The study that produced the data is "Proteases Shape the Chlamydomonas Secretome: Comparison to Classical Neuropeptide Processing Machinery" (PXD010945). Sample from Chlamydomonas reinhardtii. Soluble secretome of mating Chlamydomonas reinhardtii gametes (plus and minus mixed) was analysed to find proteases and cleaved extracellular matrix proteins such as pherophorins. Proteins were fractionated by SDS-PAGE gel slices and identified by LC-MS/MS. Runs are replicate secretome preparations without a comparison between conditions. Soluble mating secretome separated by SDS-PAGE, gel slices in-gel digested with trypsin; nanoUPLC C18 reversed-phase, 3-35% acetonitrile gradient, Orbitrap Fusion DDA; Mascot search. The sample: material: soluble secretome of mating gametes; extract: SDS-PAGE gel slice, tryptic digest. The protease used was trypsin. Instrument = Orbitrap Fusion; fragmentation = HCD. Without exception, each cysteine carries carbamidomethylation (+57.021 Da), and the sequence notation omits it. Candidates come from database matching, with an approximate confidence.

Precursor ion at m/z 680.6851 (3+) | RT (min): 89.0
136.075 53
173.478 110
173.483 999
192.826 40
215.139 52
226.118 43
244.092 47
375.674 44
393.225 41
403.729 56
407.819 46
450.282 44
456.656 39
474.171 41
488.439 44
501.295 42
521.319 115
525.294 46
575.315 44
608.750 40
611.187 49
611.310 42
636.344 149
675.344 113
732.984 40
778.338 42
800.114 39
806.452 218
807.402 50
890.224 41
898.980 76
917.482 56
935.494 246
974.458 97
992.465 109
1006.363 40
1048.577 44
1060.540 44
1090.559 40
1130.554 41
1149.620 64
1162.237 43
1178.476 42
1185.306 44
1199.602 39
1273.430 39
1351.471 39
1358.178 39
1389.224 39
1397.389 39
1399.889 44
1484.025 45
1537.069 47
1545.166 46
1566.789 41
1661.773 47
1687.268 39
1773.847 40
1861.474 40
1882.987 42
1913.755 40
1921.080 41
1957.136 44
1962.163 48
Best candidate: NENKEYLTIEGLDAFRK
How sure: 0.99
Could also be: nothing close
Modified residues: none; Chemical formula: C90H142N24O30; Calculated mass: 2039.0324 Da; Intensity explained: 32%; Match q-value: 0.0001; Source protein: Aspartate aminotransferase (CHLRE_02g097900v5, A8I263); Organism: Chlamydomonas reinhardtii; Order not fixed by the main ion series: N1-E2, N3-Y6, G11-L12, F15-K17
Assignments:
mz,ion
136.08,Imm-Y
244.09,b2
403.73,y7^2
450.28,y3
521.32,y4
575.32,y10^2
636.34,y5
778.34,b6
806.45,y7
898.98,y15^2
917.48,y8-H2O
935.49,y8
974.46,b8-H2O
992.47,b8
1048.58,y9
1149.62,y10